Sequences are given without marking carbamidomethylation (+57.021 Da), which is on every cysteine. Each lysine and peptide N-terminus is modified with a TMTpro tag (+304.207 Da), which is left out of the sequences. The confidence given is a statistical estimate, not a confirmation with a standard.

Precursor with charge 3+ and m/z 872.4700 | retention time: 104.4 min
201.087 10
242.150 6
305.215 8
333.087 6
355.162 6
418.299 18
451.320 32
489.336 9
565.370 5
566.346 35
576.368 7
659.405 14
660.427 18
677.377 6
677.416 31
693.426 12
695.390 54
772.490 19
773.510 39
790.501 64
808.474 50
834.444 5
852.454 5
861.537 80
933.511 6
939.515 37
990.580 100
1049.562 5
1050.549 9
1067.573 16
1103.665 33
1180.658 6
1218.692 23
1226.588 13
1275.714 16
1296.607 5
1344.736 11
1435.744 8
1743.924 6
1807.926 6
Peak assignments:
mz,ion
451.320,y1+
566.346,y2+
695.390,y3+
808.474,y4+
939.515,y5+
1067.573,y6+
1180.658,y7+
418.299,b1+
489.336,b2+
576.368,b3+
677.416,b4+
790.501,b5+
861.537,b6+
990.580,b7+
1103.665,b8+
1218.692,b9+
1275.714,b10+
1435.744,b11+
1807.926,b14+
677.377,y3-H2O+
1049.562,y6-H2O+
1050.549,y6-NH3+
659.405,b4-H2O+
772.490,b5-H2O+
201.087,int AE
242.150,int LQ
333.087,int DGC
305.215,intact tag
Proposed sequence: LASTLAELDGCLQMLEDK [confident, 99%]
Modified residues: only the fixed ones | Molecular formula: C100[13C]14H193N23[15N]4O37S2 | Mass error: +1.5 ppm | Share of listed intensity explained: 84% | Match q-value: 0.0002

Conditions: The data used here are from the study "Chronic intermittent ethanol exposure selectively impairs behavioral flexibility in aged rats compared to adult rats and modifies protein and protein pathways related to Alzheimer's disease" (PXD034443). Derived from Rattus norvegicus. Peptides were generated by digestion with trypsin. The experiment used Q Exactive HF as its mass spectrometer.